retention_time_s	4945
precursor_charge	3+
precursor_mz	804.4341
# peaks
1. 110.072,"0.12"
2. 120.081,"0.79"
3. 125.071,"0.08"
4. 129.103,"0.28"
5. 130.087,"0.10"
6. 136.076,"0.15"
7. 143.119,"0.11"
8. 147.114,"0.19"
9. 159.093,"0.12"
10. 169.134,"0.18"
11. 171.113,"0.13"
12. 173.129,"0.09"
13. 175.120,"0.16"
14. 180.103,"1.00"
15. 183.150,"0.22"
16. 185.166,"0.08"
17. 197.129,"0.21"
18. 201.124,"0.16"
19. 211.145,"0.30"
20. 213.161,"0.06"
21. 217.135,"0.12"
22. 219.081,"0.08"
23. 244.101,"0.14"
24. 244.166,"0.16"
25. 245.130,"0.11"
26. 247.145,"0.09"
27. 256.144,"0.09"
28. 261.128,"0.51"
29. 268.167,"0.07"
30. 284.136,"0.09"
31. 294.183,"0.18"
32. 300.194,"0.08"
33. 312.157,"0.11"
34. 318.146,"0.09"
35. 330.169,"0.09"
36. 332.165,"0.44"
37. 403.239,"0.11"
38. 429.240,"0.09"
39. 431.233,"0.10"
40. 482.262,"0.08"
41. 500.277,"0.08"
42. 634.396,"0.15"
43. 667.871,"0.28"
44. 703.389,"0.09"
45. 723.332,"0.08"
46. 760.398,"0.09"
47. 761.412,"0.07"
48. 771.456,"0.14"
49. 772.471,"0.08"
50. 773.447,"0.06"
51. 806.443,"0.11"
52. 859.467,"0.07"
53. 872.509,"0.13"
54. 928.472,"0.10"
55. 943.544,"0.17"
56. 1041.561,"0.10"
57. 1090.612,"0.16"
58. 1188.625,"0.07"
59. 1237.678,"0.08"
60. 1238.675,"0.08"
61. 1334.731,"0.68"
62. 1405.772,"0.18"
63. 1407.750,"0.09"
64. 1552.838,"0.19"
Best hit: LM[Oxidation]AVESLVFAPFFATHGGLLFK
How sure: 0.50
Lower-ranked matches: LM[Oxidation]AVESLVFAPFFATHGGILFK (prob. 0.50)
Marked peaks (first sequence):
imm. H 110.07
imm. F 120.08
y1-18 129.10
y1-17 130.09
internal AV-28 143.12
y1 147.11
internal AV 171.11
internal SL-28 173.13
internal LV-28 185.17
b2-64 197.13
internal SL 201.12
internal LV 213.16
internal PF-28 217.14
internal M[Oxidation]A 219.08
internal PF 245.13
internal VF 247.15
b2 261.13
b3-64 268.17
y2 294.18
internal SLV 300.19
internal ESL-18 312.16
internal ESL 330.17
b3 332.17
a4 403.24
internal VESL 429.24
b4 431.23
y6 634.40
y12^2 667.87
y13^2 703.39
b7 760.40
y7 771.46
b8 859.47
y8 872.51
y9 943.54
y10 1090.61
y11 1237.68
y11 isotope 1238.68
y12 1334.73
y13 1405.77
y14 1552.84

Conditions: Peptides were produced with trypsin as the protease. Ion dissociation was performed by HCD.